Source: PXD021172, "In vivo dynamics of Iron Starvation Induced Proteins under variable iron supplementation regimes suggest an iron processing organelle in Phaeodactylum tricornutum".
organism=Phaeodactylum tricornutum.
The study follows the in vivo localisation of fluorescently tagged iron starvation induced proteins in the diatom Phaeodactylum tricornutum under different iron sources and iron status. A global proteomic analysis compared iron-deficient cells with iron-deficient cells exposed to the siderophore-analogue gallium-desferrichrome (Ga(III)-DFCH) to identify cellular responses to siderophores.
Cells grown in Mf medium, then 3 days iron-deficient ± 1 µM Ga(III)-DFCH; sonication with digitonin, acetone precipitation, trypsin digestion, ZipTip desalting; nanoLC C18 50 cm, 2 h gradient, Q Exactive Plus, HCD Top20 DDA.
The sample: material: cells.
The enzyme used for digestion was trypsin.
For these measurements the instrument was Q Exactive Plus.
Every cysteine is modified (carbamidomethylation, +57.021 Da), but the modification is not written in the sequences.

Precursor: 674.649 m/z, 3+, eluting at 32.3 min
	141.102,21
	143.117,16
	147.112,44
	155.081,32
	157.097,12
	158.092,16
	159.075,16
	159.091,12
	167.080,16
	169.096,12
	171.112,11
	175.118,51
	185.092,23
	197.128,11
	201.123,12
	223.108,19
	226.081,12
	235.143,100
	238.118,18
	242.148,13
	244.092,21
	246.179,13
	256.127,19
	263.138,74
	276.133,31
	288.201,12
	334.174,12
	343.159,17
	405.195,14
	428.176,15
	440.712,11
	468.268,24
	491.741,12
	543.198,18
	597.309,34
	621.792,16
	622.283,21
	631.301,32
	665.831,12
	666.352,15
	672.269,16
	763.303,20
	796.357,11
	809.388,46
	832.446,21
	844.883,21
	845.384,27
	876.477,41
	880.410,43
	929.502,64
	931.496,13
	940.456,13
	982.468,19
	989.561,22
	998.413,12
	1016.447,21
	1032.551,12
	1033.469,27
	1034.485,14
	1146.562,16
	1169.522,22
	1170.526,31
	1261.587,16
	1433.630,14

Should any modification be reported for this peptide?
The answer is yes: oxidation on H11.

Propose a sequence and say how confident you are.
  VYAPSAGDDLH[+15.9949]APDEGHVR - strong

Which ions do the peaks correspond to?
y1 175.12, y4 468.27, y5 597.31, y7 809.39, y7^2 405.20, y8 880.41, y8^2 440.71, y9 1033.47, y10 1146.56, y11 1261.59, y11^2 631.30, y13 1433.63, y15^2 796.36, y16^2 844.88, b2 263.14, b3 334.17, y1-NH3 158.09, y9-NH3 1016.45, y11-H2O^2 622.28, a2 235.14, int AP-CO 141.10, int PS-CO 157.10, int SA 159.08, int PS-H2O 167.08, int AP 169.10, int PS 185.09, int APS-H2O 238.12, int AGD 244.09, int APS 256.13, int PSAGD 428.18, y16^2 iso1 845.38

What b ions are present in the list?
b2 and b3.

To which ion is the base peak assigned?
At m/z 235.143 the ion is a2, which denotes the first 2 residues (VY), charge 1+, minus CO.

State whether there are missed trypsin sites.
Zero missed sites.